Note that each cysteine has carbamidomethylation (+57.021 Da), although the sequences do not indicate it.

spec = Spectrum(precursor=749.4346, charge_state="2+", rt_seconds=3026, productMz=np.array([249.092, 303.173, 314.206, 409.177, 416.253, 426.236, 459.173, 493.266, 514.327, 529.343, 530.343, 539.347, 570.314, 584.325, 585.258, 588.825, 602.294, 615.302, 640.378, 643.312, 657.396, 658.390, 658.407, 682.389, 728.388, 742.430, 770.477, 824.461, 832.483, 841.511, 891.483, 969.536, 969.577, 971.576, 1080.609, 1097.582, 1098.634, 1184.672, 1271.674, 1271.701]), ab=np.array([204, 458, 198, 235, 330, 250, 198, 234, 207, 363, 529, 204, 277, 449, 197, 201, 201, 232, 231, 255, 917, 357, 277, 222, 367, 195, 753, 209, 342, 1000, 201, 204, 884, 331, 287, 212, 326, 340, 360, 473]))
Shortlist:
#1 ILSSQQALQLLQR (confidence 0.99)
Calculated mass: 1496.8675 Da
Share of listed intensity explained: 54%
Bond coverage: 9 of 12
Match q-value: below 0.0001
Stretches of unproven order: S4-Q5, Q12-R13
Fragment ions: {"303.173": "y2", "314.206": "b3", "416.253": "y3", "529.343": "y4", "584.325": "y10-NH3^2", "640.378": "y5-NH3", "657.396": "y5", "728.388": "b7", "770.477": "y6", "824.461": "b8-NH3", "841.511": "y7", "969.536": "b9", "969.577": "y8", "1080.609": "y9-NH3", "1184.672": "y10", "1271.701": "y11"}

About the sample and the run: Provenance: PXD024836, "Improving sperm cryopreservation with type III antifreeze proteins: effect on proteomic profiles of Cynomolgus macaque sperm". Recorded for this sample: organism: Macaca fascicularis; material: sperm. Proteolysis was carried out with trypsin. These spectra were measured on timsTOF Pro.